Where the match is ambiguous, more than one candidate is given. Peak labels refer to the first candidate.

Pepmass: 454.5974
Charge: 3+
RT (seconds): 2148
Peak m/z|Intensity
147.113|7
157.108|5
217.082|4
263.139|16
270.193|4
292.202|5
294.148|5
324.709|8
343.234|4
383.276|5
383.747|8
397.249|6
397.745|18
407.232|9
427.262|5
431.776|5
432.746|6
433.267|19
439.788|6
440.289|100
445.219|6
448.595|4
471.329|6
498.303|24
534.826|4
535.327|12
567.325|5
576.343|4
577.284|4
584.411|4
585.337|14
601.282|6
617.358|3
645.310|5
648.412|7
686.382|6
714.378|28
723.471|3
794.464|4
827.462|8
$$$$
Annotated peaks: {"147.113": "y1", "270.193": "b2", "294.148": "y2", "324.709": "y5++", "343.234": "y3-CH4SO", "383.276": "b3", "407.232": "y3", "432.746": "y7++", "433.267": "precursor-CH4SO+++", "448.595": "precursor-H2O+++", "471.329": "y4-CH4SO", "498.303": "b4", "534.826": "b9++", "535.327": "y4", "567.325": "b5-H2O", "584.411": "y5-CH4SO", "585.337": "b5", "648.412": "y5", "686.382": "a6", "714.378": "b6", "827.462": "b7"}
Rank 1: RLLDSEIKIM[Oxidation]K, very high, 99%
Elemental formula: C59H108N16O18S; Precursor error: -3.3 ppm; Cleavages seen: 9 of 10; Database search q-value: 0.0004; Source protein: 26S proteasome regulatory subunit 6A (PSMC3, P17980); Protein positions: 46-56; Taxon: Homo sapiens

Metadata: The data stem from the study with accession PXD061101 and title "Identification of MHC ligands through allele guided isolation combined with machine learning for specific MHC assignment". The analysed material came from Homo sapiens. Recorded for this sample: strain: LP-1; material: cell line MHC class I immunopeptides; extract: 20% acetonitrile C18 elution. Undigested sample; no protease applied. Instrument: Q Exactive; fragmentation: HCD.